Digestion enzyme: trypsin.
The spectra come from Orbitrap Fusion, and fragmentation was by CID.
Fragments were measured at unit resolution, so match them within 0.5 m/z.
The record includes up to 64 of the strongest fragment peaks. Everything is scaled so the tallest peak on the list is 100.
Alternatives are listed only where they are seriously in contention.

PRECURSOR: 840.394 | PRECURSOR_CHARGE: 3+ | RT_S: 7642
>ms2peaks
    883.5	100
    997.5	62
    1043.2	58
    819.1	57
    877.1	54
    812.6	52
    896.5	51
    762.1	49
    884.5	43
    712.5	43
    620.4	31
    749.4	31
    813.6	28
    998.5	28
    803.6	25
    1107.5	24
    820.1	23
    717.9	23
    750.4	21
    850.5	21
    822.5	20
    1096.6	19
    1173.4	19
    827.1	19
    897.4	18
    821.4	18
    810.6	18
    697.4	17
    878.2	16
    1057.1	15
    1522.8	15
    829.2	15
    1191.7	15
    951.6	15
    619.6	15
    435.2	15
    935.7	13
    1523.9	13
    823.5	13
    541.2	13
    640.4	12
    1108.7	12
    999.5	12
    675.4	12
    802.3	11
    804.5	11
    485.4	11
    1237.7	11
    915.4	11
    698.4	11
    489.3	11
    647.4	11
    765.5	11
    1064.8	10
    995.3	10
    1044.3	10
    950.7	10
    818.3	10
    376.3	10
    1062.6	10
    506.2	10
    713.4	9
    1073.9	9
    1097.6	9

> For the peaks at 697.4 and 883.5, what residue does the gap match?
Taking the difference yields 186.1, in agreement with tryptophan (W), residue mass 186.1.

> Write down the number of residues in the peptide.
Residues: 20.

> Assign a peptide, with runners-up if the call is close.
(+229.16)-APSPDWPQEGEVTFENAEMR
Chance of being right: 99%

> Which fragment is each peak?
435.2  y3
485.4  b3
489.3  y4-NH3
506.2  y4
620.4  y5
697.4  b5
712.5  b11^2
749.4  y6
762.1  b12^2
803.6  b13-H2O^2
812.6  b13^2
819.1  y14^2
877.1  b14-H2O^2
883.5  b6
884.5  b6 13C
896.5  y7
897.4  y7 13C
950.7  b15^2
997.5  y8
998.5  y8 13C
1043.2  b17^2
1096.6  y9
1097.6  y9 13C
1107.5  b18^2
1173.4  b19^2
1237.7  b9
1522.8  b12
1523.9  b12 13C

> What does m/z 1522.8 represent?
mz=1522.8; ion=b12; description=the first 12 residues (APSPDWPQEGEV), charge 1+

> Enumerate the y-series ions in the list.
y3, y4, y5, y6, y7, y8, y9 and y14.

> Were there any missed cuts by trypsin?
Missed cleavages: none.